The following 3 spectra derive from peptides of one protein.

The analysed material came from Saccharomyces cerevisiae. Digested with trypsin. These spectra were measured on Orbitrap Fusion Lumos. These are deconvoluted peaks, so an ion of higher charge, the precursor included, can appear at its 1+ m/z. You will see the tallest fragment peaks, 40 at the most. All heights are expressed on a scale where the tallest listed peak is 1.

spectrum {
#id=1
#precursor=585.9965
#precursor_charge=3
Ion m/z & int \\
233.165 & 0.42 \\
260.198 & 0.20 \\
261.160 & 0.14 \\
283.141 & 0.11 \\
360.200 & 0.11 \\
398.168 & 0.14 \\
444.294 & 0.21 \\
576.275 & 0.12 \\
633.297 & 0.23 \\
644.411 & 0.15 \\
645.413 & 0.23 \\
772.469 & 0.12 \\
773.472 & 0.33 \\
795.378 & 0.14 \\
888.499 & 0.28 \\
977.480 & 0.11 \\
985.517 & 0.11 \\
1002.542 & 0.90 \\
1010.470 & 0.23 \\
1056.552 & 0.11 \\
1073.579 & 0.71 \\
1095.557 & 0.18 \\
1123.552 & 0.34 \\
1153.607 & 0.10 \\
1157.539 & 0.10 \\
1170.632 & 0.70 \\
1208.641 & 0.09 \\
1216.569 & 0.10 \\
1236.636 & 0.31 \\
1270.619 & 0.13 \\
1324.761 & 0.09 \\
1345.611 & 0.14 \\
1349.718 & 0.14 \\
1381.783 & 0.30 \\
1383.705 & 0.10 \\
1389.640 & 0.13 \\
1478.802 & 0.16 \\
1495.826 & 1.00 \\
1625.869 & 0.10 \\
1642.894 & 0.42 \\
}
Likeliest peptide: LFNGPNVREENIILK
Confidence: 99%
Fragment annotation:
- a2, 233.165
- y2, 260.198
- b2, 261.160
- b11, 1270.619
- y11, 1324.761
- y12, 1381.783
- b12, 1383.705
- y13, 1495.826
- y14-NH3, 1625.869
- y14, 1642.894

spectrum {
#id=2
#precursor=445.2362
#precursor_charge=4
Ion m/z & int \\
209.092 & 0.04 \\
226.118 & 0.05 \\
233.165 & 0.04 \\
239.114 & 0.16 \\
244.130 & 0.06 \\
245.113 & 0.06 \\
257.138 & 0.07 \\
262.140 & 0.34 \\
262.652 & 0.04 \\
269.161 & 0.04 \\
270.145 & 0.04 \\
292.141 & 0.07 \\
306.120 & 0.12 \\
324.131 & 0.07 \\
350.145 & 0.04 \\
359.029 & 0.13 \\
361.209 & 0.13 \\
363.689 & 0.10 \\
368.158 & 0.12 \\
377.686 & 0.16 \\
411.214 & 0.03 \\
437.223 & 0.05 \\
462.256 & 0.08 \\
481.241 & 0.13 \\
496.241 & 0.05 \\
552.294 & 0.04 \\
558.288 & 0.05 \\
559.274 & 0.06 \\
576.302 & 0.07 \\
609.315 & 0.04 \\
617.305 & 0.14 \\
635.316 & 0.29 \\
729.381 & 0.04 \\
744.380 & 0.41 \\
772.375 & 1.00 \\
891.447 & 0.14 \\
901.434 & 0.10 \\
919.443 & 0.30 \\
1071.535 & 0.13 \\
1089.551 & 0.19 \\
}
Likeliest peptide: HTELPGHFIGLNTVDK
Confidence: 99%
Fragment annotation:
- b2, 239.114
- y2-H2O, 244.130
- y2-NH3, 245.113
- y2, 262.140
- int PGH, 292.141
- b3-H2O, 350.145
- y3, 361.209
- b3, 368.158
- b7-H2O++, 377.686
- y4, 462.256
- b4, 481.241
- int PGHFI, 552.294
- y5-H2O, 558.288
- y5-NH3, 559.274
- y5, 576.302
- int PGHFIG, 609.315
- b6-H2O, 617.305
- b6, 635.316
- y7-NH3, 729.381
- a7, 744.380
- b7, 772.375
- a8, 891.447
- b8-H2O, 901.434
- b8, 919.443
- b10-H2O, 1071.535
- b10, 1089.551

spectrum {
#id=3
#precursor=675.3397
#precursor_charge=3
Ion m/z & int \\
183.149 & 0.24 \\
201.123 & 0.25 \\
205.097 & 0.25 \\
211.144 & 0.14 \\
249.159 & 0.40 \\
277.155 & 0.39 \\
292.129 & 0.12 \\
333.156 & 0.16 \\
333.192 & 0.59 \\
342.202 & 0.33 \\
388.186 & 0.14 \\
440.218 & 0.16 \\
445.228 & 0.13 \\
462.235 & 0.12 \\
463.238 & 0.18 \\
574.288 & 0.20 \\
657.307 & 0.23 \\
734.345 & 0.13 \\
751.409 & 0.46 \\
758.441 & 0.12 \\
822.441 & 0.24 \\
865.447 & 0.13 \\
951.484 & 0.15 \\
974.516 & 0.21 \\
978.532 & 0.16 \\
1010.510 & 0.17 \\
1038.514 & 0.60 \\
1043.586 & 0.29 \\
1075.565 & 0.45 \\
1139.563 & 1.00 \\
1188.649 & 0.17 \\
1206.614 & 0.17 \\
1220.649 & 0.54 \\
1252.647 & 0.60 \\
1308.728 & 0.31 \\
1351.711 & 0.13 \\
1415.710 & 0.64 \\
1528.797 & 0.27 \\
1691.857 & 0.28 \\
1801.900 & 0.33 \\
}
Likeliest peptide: GFQYLYLTSEGM[+15.9949]ETLKK
Confidence: 99%
Fragment annotation:
- b2, 205.097
- b3, 333.156
- int YLY, 440.218
- y7-CH4SO, 758.441
- y7, 822.441
- y8, 951.484
- y9-CH4SO, 974.516
- y9, 1038.514
- y10-CH4SO, 1075.565
- y10, 1139.563
- y11-CH4SO, 1188.649
- y11, 1252.647
- y12-CH4SO, 1351.711
- y12, 1415.710
- y13, 1528.797
- y14, 1691.857
- y15-H2O, 1801.900

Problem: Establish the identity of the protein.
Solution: Acetyl-CoA carboxylase (ACC1, Q00955).